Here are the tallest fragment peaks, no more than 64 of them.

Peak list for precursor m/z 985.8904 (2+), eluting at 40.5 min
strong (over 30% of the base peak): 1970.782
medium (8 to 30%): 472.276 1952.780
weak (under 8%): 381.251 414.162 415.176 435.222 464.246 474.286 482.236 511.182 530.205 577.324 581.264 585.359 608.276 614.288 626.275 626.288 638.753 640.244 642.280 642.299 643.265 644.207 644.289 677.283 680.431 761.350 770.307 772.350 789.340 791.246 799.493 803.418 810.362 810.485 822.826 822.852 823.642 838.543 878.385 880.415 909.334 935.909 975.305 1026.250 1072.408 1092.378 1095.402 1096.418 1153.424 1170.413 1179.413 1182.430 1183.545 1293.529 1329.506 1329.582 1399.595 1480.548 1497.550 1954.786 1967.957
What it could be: {"YYSDLFSY(ph)C(cam)DIESTK": "85%"}
PTMs: phosphorylation on Y8 and carbamidomethylation on C9; Mass error: -1.5 ppm; Bonds covered: 6 of 14; Precursor neutral mass: 1969.766 Da; Residues the ladder does not order: D4-L5, Y8-D10, I11-K15
Explained peaks: 577.324 -> y5 | 1095.402 -> y8 | 1182.430 -> y9 | 1329.506 -> y10 | 822.826 -> y13(2+) | 414.162 -> b3 | 642.280 -> b5 | 789.340 -> b6 | 770.307 -> y12-18(2+) | 511.182 -> b4-18 | 761.350 -> a6 | 1970.782 -> precursor

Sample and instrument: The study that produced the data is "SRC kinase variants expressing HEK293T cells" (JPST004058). Material from Homo sapiens was analysed. Sample details: strain: HEK293T; material: cell lysate; extract: TiO2 phosphopeptide enrichment. The peptides result from digestion with trypsin.